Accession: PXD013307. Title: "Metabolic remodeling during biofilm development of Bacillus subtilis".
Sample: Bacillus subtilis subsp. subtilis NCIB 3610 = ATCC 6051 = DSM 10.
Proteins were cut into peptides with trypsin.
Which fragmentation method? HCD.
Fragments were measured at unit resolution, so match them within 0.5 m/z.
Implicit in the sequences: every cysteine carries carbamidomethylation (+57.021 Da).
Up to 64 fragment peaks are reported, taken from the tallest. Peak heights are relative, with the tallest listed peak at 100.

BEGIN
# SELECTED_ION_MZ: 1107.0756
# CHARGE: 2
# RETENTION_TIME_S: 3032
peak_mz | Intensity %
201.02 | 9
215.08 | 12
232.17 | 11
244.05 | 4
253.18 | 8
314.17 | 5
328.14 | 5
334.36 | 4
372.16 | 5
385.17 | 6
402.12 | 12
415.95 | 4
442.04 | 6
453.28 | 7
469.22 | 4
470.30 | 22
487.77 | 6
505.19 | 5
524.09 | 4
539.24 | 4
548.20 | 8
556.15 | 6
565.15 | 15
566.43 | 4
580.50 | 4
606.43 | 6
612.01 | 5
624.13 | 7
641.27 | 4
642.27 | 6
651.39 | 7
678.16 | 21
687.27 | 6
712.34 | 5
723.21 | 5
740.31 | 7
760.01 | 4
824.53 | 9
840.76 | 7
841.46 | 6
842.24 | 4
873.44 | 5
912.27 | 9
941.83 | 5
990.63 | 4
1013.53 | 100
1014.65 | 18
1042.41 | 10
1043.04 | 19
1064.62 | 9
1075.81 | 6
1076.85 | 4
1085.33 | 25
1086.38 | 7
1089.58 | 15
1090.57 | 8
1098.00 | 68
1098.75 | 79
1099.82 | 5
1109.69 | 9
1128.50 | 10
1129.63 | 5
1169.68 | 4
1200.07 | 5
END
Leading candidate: EAIRNGVTMLDTAYIYGIGR
ID confidence: secure
Other candidates: none
Modifications: none; Chemical formula: C97H157N27O30S; Monoisotopic mass: 2212.1310 Da; Intensity explained: 61%; Bond coverage: 13 of 19; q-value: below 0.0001; Organism: Bacillus subtilis; Order not fixed by the main ion series: N5-G6, T8-L10, A13-Y14, G17-I18, G19-R20
Interpreted peaks:
b2 201.02
y2-NH3 215.08
y2 232.17
b3 314.17
y3-NH3 328.14
y4-NH3 385.17
y4 402.12
a4 442.04
b4-NH3 453.28
b4 470.30
y5-NH3 548.20
y5 565.15
b6-NH3 624.13
b6 641.27
y6 678.16
a7 712.34
b7-NH3 723.21
b7 740.31
b8-NH3 or y7-NH3 824.53
y8 912.27
y9 1013.53
y9 iso1 1014.65
y19²⁺ 1043.04
b10 1085.33
b10 iso1 1086.38
prec-H2O²⁺ 1098.00
y10 1128.50
y10 iso1 1129.63